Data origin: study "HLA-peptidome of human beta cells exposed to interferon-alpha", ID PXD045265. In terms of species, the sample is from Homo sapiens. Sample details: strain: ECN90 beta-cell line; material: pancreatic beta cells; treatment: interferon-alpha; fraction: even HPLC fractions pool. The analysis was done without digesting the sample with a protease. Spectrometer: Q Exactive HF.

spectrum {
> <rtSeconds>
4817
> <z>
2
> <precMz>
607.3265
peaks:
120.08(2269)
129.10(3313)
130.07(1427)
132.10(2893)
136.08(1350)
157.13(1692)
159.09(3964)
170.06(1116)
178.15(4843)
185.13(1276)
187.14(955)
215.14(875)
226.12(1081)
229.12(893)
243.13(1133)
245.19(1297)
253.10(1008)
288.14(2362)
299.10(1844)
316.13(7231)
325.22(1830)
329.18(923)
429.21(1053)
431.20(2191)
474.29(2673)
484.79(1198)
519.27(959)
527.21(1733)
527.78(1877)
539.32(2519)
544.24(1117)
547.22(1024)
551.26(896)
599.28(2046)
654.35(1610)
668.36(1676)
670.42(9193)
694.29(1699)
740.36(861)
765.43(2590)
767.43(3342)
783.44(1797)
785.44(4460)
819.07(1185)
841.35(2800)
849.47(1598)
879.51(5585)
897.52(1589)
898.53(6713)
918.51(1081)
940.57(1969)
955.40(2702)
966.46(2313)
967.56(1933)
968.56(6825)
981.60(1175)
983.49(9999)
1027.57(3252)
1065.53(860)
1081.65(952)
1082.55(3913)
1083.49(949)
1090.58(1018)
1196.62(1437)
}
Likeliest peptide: WELDPVKDVL, almost certain
Elemental formula: C57H88N12O17
Theoretical neutral mass: 1212.6390 Da
Mass error: -0.5 ppm
Explained intensity: 48%
Bonds covered: 7 of 9
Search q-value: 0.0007
Protein's organism: Homo sapiens
Neutral mass: 1212.638 Da
Residues whose order the peaks leave open: P5-V6, K7-D8
Explained peaks: y1 132.10; y4 474.29; y6 670.42; y7 785.44; y8 898.53; y9 1027.57; b2 316.13; b3 429.21; b4 544.24; b6 740.36; b8 983.49; b9 1082.55; y7-H2O 767.43; b8-NH3 966.46; b9-NH3 1065.53; a2 288.14; EL-CO internal 215.14; LD internal 229.12; EL internal 243.13; PVK internal 325.22; PVKDV internal 539.32; immonium W 159.09